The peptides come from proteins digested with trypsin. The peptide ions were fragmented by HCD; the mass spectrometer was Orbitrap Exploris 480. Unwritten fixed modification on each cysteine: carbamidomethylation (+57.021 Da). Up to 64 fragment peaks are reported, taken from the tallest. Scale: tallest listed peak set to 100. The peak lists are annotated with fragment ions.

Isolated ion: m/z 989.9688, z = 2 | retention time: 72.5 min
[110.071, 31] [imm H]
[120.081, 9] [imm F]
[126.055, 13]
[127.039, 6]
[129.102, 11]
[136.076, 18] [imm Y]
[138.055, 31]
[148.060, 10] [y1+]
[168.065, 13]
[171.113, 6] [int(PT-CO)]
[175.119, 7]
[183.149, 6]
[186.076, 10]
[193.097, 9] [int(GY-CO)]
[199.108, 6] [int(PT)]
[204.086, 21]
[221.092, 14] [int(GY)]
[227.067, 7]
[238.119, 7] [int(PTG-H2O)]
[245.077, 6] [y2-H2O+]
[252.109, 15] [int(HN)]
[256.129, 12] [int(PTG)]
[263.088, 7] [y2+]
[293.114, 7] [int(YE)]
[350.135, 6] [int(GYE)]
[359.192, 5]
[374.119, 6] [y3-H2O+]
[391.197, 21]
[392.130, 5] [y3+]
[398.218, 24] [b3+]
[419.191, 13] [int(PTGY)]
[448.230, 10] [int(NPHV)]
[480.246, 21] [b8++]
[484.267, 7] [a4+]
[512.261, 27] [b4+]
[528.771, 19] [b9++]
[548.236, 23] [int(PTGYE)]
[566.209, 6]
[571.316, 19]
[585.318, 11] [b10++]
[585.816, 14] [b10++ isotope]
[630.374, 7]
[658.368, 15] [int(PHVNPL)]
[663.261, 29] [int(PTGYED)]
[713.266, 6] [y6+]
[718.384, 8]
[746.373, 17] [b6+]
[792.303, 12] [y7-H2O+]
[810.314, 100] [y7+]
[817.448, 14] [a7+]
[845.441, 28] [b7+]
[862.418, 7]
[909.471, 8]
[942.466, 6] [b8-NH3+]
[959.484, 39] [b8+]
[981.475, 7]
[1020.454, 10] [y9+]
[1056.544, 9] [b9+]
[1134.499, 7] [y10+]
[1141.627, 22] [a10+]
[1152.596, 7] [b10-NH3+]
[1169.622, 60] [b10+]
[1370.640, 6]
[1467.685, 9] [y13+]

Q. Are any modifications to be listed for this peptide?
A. No reportable modification.

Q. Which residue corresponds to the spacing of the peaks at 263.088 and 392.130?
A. A gap of 129.042 fits glutamate (E), residue mass 129.043.

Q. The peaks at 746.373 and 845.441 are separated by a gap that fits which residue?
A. The gap is 99.068, which matches valine (V), residue mass 99.068.

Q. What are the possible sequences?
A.
  LFHNPHVNPLPTGYEDE (0.99)

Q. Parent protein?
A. Cytochrome c oxidase subunit 6A1, mitochondrial (COX6A1, P13182), residues 93 to 109.

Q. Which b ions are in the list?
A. b3, b4, b6, b7, b8, b9 and b10.

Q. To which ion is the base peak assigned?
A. The signal at m/z 810.314 corresponds to y7+, namely the last 7 residues (PTGYEDE), charge 1+.